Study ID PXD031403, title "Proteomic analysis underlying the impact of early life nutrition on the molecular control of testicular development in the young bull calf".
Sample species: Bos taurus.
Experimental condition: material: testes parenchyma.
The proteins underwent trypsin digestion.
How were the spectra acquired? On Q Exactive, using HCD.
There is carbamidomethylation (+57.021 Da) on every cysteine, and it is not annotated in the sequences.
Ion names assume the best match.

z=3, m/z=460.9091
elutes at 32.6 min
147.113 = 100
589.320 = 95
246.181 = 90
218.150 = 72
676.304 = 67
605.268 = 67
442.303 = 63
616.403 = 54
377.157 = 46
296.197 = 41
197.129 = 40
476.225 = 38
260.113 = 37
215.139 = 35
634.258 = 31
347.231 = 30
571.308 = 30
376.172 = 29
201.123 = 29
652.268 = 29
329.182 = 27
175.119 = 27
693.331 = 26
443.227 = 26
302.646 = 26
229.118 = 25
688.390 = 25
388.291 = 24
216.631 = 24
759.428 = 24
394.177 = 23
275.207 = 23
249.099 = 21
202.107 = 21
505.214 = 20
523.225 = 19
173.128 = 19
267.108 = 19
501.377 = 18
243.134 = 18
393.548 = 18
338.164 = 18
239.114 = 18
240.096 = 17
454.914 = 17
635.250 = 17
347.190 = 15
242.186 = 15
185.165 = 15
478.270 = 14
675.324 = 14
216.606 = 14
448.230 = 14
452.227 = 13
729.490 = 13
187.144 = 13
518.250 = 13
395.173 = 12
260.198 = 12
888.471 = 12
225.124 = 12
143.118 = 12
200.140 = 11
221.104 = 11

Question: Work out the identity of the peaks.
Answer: y1 at 147.113, y2-H2O at 200.140, y2-NH3 at 201.123, internal-EL-CO at 215.139, y2 at 218.150, internal-EL-H2O at 225.124, internal-VE at 229.118, b2-H2O at 239.114, b2-NH3 at 240.096, internal-EL at 243.134, b5-H2O(2+) at 302.646, y3-H2O at 329.182, b6-H2O(2+) at 338.164, y3 at 347.190, b3-H2O at 376.172, b3-NH3 at 377.157, b3 at 394.177, b8-H2O(2+) at 452.227, b4-NH3 at 476.225, y5-H2O at 571.308, y5 at 589.320, b5-NH3 at 605.268, b6-H2O at 675.324, b6-NH3 at 676.304, y6 at 688.390, b6 at 693.331, y7 at 759.428, y8 at 888.471

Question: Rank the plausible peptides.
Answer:
* QQHVEAVELEAK - confident, 99%
Probable second peptide in the scan: EHQQELDIIKK/3 at m/z 460.92, with b2 at 267.108, y2 at 275.207, y3 at 388.291, y4 at 501.377, b4 at 523.225, y5 at 616.403, b5 at 652.268, y6 at 729.490